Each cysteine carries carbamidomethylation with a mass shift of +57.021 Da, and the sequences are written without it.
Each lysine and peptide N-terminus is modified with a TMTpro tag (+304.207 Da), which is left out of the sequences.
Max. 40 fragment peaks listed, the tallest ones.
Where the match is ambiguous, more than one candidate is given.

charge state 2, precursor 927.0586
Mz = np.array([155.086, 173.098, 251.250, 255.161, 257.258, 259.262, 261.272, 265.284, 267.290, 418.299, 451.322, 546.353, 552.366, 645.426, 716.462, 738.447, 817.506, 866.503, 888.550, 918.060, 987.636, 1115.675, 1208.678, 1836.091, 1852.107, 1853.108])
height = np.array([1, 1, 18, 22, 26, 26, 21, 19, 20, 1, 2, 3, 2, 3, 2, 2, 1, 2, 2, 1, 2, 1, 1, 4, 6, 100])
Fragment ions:
y1	451.322
y2	552.366
y3	738.447
y4	866.503
y8	1208.678
b1	418.299
b2	546.353
b3	645.426
b4	716.462
b5	817.506
b6	888.550
b8	1115.675
prec-H2O^2	918.060
prec	1853.108
First choice: LQVATAVQWTK
Confidence in the match: high, 90%
Modifications: only the fixed ones
Mass error: -2.2 ppm
Cleavages seen: 10 of 10
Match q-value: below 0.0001

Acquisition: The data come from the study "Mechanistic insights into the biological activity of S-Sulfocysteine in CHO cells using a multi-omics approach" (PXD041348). The sample was prepared from Cricetulus griseus. Conditions of this sample: run type: fraction series; strain: CHO-K1 GS; material: cells; extract: tryptic peptides, high pH reversed-phase fraction; fraction: fraction 4. The digestion used trypsin. The peptides were measured on timsTOF Pro.